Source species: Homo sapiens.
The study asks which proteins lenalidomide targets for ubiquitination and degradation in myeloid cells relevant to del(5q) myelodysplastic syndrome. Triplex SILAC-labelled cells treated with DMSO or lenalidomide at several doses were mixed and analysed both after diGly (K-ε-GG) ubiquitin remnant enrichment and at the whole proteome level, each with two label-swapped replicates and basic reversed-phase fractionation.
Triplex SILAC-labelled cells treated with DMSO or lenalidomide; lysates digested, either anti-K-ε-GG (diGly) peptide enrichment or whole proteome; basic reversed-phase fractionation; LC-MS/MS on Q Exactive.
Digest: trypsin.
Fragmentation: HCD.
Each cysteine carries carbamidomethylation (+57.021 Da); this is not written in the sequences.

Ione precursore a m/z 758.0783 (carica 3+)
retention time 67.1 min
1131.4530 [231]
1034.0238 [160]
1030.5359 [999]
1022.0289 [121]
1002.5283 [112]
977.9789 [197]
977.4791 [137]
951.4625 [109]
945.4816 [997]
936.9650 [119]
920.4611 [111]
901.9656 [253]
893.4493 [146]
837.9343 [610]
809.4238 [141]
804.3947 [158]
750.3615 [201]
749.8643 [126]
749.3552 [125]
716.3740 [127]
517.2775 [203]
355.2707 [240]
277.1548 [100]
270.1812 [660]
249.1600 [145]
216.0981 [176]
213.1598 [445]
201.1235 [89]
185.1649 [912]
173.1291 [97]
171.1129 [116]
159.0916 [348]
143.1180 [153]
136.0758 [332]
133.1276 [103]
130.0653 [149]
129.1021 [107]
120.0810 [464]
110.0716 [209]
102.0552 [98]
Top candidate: VLGLSQGSVSDMLSRPKPWSK
Certainty: probable
Molecular formula: C100H166N28O30S | Precursor error: +3.8 ppm | Backbone bonds with an ion: 8 of 20 | Order not shown by the fragments: V1-L2, S8-V9, S10-K17, P18-K21
Peak annotations: 129.1021: y(1)-H2O | 143.1180: int(LG-CO) | 159.0916: Imm-W | 171.1129: int(LG) | 173.1291: int(LS-CO) | 185.1649: a(2) | 201.1235: int(LS) | 213.1598: b(2) | 216.0981: int(SQ) | 270.1812: b(3) | 517.2775: y(4) | 716.3740: y(12)²⁺ | 809.4238: y(14)²⁺ | 837.9343: y(15)²⁺ | 893.4493: y(16)-NH3²⁺ | 901.9656: y(16)²⁺ | 936.9650: y(17)-NH3²⁺ | 945.4816: y(17)²⁺ | 1022.0289: y(19)-NH3²⁺ | 1030.5359: y(19)²⁺